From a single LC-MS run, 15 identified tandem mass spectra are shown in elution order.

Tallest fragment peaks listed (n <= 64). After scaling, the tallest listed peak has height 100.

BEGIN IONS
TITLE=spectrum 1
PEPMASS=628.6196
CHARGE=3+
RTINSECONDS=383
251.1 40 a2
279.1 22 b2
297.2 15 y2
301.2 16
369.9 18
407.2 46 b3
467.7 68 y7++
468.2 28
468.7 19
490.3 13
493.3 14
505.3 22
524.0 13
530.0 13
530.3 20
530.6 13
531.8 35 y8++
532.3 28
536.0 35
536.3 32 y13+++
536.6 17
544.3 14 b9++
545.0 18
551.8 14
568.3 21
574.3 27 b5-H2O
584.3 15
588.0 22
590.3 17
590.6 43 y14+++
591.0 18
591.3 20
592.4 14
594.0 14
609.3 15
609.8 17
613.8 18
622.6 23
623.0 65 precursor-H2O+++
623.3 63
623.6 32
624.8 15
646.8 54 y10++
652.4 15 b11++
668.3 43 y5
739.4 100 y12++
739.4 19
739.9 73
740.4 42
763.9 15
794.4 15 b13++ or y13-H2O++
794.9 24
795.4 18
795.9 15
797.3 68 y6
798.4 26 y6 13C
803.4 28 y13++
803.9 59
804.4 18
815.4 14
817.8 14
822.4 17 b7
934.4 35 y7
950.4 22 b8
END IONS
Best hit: DYQGKTEKHESQRDY
Conf.: firm, 99%

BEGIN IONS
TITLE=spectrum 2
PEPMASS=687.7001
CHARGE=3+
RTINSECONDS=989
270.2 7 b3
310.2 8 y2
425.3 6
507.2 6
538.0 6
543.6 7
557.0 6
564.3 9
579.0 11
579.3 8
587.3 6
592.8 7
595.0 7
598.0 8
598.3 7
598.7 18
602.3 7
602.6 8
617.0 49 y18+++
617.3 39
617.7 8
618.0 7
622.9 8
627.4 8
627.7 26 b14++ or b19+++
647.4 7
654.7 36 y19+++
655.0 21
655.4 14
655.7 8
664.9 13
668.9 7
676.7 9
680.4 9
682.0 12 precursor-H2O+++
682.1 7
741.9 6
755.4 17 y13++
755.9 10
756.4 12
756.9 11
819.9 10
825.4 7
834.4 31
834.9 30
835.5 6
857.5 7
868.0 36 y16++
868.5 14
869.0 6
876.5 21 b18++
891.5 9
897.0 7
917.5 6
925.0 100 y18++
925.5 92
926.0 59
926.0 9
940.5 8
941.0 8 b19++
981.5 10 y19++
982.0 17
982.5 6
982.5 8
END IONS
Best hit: VLGGPGAGKGTQC[+57.0215]ARIVEKY
Conf.: good, 90%

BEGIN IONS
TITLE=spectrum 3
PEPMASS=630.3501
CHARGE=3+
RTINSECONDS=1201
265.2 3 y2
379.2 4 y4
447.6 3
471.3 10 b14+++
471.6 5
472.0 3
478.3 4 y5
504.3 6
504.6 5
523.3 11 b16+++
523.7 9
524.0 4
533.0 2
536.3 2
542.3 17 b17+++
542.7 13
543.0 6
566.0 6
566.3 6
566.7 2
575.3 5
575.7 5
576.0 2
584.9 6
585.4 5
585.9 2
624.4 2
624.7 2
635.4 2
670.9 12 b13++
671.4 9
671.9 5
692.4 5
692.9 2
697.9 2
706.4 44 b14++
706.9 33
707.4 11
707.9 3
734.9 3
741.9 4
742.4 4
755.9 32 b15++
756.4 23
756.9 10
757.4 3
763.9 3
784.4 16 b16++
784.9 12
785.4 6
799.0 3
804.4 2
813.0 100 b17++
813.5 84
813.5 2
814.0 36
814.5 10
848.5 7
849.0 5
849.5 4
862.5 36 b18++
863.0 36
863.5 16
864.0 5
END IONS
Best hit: RLQKRGTGGVDTAAVGGVF
Conf.: good, 90%

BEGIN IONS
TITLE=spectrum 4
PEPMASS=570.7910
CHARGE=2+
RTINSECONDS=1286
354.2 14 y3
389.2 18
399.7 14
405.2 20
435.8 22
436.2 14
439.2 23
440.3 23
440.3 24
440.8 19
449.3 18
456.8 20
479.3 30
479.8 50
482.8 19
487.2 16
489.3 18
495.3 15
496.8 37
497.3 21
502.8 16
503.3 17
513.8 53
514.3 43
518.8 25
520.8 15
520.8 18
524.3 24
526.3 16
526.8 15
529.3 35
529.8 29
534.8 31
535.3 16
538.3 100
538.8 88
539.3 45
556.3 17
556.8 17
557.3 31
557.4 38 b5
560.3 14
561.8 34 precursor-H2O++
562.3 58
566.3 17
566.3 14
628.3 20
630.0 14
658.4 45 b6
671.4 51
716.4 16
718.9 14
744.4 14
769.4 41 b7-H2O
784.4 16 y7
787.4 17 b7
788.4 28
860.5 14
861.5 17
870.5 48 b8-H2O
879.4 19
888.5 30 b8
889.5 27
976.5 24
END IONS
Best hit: VKESLTETSF
Conf.: firm, 99%

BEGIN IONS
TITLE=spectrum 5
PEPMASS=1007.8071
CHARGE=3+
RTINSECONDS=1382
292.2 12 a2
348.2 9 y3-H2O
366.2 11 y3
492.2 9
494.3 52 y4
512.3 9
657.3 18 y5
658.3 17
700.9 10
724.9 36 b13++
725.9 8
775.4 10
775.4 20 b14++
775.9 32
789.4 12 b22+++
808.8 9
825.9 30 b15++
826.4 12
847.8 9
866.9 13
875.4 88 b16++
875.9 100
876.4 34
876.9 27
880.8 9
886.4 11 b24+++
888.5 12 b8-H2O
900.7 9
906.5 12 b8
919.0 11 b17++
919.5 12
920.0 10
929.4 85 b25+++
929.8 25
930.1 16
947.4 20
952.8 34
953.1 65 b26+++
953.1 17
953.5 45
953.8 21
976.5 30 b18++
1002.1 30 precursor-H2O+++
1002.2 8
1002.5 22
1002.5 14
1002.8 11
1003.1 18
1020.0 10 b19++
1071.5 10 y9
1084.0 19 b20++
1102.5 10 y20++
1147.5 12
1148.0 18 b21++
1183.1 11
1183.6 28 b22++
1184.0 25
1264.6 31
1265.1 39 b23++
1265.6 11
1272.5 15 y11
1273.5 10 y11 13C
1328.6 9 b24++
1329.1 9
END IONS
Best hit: RYLSEVASGDNKQTTVSNSQQAYQEAF
Conf.: firm, 99%

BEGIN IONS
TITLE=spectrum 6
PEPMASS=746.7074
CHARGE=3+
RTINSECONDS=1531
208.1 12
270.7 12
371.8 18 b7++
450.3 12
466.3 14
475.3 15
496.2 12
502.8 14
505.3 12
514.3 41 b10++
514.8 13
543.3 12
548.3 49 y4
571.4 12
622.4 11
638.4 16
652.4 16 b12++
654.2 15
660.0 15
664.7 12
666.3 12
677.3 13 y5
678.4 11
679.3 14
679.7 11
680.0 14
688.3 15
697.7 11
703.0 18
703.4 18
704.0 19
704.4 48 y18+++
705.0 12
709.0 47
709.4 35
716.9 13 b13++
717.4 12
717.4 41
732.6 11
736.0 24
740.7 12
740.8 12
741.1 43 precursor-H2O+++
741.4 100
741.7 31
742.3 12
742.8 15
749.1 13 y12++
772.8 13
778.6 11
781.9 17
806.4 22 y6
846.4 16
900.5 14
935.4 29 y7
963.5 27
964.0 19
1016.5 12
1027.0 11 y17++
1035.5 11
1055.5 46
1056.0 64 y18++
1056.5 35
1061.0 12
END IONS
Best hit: KGQGKSRLGDLYEEEMREL
Conf.: good, 90%

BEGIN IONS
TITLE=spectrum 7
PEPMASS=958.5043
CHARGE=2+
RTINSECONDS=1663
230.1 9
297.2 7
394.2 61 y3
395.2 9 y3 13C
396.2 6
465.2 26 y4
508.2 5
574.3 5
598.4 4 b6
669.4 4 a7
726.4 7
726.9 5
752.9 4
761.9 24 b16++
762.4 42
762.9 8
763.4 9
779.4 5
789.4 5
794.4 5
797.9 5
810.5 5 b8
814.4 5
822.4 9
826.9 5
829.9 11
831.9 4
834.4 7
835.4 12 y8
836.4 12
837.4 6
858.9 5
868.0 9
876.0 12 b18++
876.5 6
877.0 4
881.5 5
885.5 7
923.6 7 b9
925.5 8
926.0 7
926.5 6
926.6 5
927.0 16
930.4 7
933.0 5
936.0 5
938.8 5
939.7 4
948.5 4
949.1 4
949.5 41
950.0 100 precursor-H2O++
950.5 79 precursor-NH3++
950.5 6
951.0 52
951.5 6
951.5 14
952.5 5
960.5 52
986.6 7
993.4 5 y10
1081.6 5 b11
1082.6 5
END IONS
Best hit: QGGAKRVIISAPSADAPMF
Conf.: firm, 99%

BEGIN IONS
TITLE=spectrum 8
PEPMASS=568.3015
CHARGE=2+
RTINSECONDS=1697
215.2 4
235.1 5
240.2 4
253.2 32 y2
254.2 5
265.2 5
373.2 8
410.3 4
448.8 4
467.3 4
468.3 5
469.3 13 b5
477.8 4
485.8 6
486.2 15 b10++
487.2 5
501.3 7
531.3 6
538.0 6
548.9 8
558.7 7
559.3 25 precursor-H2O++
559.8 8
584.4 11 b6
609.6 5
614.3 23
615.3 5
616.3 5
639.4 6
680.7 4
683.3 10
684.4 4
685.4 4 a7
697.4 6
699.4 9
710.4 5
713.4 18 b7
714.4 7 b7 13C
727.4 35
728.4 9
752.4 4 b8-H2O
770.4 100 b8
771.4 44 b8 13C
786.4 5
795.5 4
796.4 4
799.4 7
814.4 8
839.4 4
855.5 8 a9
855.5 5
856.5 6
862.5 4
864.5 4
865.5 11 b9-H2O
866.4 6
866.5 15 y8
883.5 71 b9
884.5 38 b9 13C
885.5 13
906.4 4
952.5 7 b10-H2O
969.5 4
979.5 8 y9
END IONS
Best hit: GVLKADEGISF
Conf.: firm, 99%

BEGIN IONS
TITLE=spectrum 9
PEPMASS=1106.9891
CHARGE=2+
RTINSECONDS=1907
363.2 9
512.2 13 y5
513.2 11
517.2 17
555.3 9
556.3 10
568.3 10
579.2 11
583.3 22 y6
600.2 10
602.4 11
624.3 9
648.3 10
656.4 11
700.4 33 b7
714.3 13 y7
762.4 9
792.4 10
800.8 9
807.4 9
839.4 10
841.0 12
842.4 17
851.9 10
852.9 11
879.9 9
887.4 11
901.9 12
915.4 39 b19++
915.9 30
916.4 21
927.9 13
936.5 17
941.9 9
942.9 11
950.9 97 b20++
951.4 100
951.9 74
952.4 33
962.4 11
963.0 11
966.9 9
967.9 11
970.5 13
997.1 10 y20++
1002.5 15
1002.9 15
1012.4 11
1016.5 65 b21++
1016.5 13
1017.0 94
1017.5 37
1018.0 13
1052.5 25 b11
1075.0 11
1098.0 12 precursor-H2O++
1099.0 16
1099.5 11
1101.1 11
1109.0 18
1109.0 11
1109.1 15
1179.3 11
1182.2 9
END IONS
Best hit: GYVHGVSGPVVTAC[+57.0215]DMAGAAMY
Conf.: good, 90%

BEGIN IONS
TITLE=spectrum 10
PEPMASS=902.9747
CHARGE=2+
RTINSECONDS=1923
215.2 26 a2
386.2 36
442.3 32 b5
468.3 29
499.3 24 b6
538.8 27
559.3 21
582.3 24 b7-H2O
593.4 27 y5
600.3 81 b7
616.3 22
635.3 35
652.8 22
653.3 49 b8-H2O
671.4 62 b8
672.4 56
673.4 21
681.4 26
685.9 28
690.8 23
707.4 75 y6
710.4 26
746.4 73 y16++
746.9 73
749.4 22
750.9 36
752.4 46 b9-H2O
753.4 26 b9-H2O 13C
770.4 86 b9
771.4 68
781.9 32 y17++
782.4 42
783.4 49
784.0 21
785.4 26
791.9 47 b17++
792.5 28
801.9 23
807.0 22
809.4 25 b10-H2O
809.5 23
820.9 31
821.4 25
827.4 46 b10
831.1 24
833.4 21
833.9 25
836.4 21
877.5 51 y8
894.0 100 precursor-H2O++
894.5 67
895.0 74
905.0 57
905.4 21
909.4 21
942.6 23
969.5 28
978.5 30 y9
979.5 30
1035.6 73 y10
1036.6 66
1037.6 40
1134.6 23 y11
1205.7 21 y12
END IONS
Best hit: ELAAGGTAVGTGLNTRIGF
Conf.: firm, 99%

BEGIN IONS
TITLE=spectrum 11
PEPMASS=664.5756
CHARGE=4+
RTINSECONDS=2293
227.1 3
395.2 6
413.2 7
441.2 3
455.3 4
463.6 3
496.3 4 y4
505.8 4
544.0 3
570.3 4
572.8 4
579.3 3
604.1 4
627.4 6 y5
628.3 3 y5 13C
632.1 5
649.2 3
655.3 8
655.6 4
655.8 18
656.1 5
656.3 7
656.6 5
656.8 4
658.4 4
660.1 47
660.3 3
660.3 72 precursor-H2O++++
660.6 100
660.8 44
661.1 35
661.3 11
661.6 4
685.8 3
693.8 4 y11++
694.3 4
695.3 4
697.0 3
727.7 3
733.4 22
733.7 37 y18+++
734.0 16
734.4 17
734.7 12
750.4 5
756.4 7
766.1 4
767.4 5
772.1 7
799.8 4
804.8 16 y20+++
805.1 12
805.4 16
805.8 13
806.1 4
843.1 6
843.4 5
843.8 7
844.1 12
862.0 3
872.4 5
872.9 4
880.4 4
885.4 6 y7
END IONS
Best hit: QDTIGRLQDEIQNMKEEMARHL
Conf.: firm, 99%

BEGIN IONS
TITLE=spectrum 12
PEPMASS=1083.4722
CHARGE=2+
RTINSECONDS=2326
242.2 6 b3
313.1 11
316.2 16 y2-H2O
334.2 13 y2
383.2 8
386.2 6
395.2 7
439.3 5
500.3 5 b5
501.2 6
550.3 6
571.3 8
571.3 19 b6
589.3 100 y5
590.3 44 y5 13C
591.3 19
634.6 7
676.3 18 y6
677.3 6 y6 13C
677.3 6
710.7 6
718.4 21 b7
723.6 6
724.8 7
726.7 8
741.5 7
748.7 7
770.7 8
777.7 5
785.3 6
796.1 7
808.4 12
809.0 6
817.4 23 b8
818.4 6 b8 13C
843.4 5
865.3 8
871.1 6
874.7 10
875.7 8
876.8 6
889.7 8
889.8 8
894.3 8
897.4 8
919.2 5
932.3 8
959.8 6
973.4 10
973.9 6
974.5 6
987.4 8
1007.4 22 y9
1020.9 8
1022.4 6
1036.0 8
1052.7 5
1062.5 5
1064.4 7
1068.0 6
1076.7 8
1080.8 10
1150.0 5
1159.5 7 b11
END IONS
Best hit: VAAEEAFVNDIDESSPGTEW
Conf.: good, 90%

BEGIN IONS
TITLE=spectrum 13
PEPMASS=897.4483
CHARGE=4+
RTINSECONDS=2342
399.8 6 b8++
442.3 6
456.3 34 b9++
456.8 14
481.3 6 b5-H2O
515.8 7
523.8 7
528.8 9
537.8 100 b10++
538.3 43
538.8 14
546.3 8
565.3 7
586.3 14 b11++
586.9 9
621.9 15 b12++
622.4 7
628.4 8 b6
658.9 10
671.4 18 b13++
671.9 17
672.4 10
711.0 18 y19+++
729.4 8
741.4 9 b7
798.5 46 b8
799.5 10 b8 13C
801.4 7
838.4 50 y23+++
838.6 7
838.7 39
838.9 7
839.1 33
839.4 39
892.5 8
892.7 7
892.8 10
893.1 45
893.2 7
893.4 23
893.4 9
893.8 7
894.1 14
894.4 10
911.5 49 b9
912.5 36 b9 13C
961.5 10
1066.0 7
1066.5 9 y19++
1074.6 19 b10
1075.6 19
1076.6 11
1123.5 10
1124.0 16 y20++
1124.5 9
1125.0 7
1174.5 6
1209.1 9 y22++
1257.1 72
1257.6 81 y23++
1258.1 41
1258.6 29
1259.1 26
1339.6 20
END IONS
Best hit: SRAIAELGIYPAVDPLDSTSRIMDPNIVGSEHY
Conf.: good, 90%

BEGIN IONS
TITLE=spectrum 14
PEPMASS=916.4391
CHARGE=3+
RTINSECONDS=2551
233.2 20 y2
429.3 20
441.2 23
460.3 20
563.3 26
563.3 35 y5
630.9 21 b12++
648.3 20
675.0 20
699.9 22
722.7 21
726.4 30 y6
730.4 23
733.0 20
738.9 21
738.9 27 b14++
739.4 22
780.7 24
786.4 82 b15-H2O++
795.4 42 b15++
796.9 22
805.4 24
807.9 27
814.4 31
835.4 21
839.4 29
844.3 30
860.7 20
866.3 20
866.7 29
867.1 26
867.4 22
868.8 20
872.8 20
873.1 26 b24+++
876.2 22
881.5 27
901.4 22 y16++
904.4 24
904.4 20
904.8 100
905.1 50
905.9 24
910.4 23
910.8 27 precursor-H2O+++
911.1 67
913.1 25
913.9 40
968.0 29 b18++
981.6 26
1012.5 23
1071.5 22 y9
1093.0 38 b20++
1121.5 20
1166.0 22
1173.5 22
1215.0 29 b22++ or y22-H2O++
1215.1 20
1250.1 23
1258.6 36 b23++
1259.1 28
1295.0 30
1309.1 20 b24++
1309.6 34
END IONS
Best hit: AKTAFDEAIAELDTLSEESYKDSTL
Conf.: good, 90%

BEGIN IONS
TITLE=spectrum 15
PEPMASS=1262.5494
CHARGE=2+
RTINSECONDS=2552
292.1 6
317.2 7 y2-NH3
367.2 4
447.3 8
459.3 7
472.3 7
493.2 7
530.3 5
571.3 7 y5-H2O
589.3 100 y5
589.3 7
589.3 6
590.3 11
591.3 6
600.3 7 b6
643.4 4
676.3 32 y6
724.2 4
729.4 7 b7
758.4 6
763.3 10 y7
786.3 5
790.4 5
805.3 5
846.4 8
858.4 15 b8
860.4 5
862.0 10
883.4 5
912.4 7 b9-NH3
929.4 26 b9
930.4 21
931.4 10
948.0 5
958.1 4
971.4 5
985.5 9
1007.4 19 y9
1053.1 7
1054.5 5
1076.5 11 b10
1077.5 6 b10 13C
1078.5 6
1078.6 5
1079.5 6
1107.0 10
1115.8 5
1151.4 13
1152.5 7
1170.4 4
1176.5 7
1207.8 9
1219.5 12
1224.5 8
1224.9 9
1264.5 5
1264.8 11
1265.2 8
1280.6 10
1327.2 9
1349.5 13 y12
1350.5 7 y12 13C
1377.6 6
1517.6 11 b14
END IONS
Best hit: SLEQAAEEAFVNDIDESSPGTEW
Conf.: good, 90%

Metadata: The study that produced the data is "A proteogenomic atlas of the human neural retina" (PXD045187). The material is from Homo sapiens. Sample details: material: neural retina; clinical group: healthy (no visual impairment). Protease: chymotrypsin. Instrument = timsTOF Pro 2. Expect fragment mass errors of up to 0.5 m/z.